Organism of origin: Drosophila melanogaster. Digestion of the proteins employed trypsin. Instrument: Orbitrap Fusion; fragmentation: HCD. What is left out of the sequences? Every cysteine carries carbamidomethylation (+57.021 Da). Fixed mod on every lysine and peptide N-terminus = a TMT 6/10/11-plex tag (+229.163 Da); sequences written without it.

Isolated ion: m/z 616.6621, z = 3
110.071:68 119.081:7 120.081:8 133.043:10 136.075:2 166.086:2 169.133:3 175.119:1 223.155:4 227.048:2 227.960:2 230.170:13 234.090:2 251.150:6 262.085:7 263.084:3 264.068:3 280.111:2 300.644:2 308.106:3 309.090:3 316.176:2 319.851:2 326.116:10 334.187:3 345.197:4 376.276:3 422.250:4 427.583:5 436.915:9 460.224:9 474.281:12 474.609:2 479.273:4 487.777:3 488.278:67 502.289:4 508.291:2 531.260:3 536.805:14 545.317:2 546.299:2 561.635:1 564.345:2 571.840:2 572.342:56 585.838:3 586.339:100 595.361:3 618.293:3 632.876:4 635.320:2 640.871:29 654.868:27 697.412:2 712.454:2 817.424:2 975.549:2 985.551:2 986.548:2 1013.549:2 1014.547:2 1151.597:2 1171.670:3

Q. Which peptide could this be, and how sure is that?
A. DDASKPVHLTCF (firm, 99%)

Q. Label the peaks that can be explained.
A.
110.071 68 Imm-H
119.081 7 none
120.081 8 Imm-F
133.043 10 Imm-C(cam)
136.075 2 none
166.086 2 y1
169.133 3 none
175.119 1 none
223.155 4 HL-CO internal
227.048 2 none
227.960 2 none
230.170 13 cleaved tag
234.090 2 TC-CO internal
251.150 6 HL internal
262.085 7 TC internal
263.084 3 none
264.068 3 none
280.111 2 none
300.644 2 none
308.106 3 y2-H2O
309.090 3 none
316.176 2 none
319.851 2 none
326.116 10 y2
334.187 3 PVH internal
345.197 4 b1
376.276 3 none
422.250 4 none
427.583 5 none
436.915 9 none
460.224 9 b2
474.281 12 none
474.609 2 none
479.273 4 b5-H2O^2
487.777 3 none
488.278 67 b5^2
502.289 4 none
508.291 2 none
531.260 3 b3
536.805 14 b6^2
545.317 2 none
546.299 2 none
561.635 1 none
564.345 2 none
571.840 2 none
572.342 56 none
585.838 3 none
586.339 100 b7^2
595.361 3 none
618.293 3 b4
632.876 4 none
635.320 2 none
640.871 29 none
654.868 27 b8^2
697.412 2 none
712.454 2 none
817.424 2 none
975.549 2 b5
985.551 2 none
986.548 2 none
1013.549 2 none
1014.547 2 none
1151.597 2 none
1171.670 3 b7

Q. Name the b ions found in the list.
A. b1, b2, b3, b4, b5, b6, b7 and b8.

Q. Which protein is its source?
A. Large ribosomal subunit protein uL3 (RpL3, O16797), residues 35 to 46 (shared; other genes: 1).

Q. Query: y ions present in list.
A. y1 and y2.

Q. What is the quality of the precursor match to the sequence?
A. Compared with the calculated m/z (616.6624), the error amounts to -0.5 ppm.